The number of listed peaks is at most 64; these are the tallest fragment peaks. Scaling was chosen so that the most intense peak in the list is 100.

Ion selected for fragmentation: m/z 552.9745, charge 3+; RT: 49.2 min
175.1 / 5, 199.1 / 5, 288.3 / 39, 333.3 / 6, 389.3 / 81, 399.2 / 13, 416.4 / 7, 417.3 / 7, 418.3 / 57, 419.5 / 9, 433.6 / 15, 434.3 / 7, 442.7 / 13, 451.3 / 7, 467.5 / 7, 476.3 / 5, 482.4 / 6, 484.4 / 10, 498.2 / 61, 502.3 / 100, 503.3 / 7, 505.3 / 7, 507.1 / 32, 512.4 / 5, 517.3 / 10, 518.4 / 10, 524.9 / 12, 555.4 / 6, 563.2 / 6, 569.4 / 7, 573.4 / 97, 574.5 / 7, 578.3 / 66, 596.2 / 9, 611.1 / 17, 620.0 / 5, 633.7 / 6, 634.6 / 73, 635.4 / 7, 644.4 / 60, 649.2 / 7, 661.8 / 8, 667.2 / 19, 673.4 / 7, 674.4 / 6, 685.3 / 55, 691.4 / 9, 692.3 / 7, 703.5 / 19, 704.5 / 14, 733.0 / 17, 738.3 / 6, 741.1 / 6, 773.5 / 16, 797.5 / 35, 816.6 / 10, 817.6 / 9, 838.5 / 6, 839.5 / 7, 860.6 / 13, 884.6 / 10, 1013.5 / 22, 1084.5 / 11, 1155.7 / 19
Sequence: [+304.2054]-ISEYSEAAITIR (0.99)
Mods: an iTRAQ 8-plex tag on the N-terminus
Formula: C66[13C]7H121N18[15N]O24
Bonds covered: 11 of 11
Source protein: Probable ATP-dependent RNA helicase DDX46 (Ddx46, Q62780)
Protein positions: 959-970
Neutral mass: 1655.902 Da
Order not shown by the fragments: none
Peak labels:
175.1 / 5 "y1", 199.1 / 5 "none", 288.3 / 39 "y2", 333.3 / 6 "none", 389.3 / 81 "y3", 399.2 / 13 "b4^2", 416.4 / 7 "none", 417.3 / 7 "none", 418.3 / 57 "b1", 419.5 / 9 "b1 13C", 433.6 / 15 "none", 434.3 / 7 "none", 442.7 / 13 "none", 451.3 / 7 "none", 467.5 / 7 "none", 476.3 / 5 "none", 482.4 / 6 "none", 484.4 / 10 "y4-H2O", 498.2 / 61 "none", 502.3 / 100 "y4", 503.3 / 7 "none", 505.3 / 7 "b2", 507.1 / 32 "b6^2", 512.4 / 5 "y9^2", 517.3 / 10 "none", 518.4 / 10 "none", 524.9 / 12 "none", 555.4 / 6 "y5-H2O", 563.2 / 6 "none", 569.4 / 7 "b8-H2O^2", 573.4 / 97 "y5", 574.5 / 7 "y5 13C", 578.3 / 66 "b8^2", 596.2 / 9 "none", 611.1 / 17 "none", 620.0 / 5 "none", 633.7 / 6 "none", 634.6 / 73 "b9^2 or b3", 635.4 / 7 "none", 644.4 / 60 "y6", 649.2 / 7 "none", 661.8 / 8 "none", 667.2 / 19 "none", 673.4 / 7 "none", 674.4 / 6 "none", 685.3 / 55 "b10^2", 691.4 / 9 "none", 692.3 / 7 "none", 703.5 / 19 "none", 704.5 / 14 "none", 733.0 / 17 "b11-H2O^2", 738.3 / 6 "none", 741.1 / 6 "none", 773.5 / 16 "y7", 797.5 / 35 "b4", 816.6 / 10 "none", 817.6 / 9 "none", 838.5 / 6 "none", 839.5 / 7 "none", 860.6 / 13 "y8", 884.6 / 10 "b5", 1013.5 / 22 "b6", 1084.5 / 11 "b7", 1155.7 / 19 "b8"

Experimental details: The sample was sourced from Rattus rattus. Sample details: material: INS-1E insulinoma cells; strain: INS-1E. Enzyme: trypsin. These are CID spectra acquired on LTQ Orbitrap Velos. MS2 resolution: low (0.5 m/z tolerance).